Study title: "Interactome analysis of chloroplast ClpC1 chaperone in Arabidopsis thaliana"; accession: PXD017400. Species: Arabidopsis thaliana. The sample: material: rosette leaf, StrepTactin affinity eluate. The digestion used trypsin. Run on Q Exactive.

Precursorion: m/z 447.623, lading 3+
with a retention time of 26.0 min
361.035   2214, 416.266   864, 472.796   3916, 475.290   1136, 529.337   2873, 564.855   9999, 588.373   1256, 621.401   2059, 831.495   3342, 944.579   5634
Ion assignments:
- 475.29: y4
- 588.37: y5
- 831.50: y7
- 944.58: y8
- 472.80: y8++
- 529.34: y9++
- 564.86: y10++
- 621.40: y11++
Putative peptide: VIAILDKIKAEK (prob. 0.99)
Modifications: none; Calculated mass: 1339.8439 Da; Share of listed intensity explained: 91%; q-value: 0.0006; Neutral mass: 1339.847 Da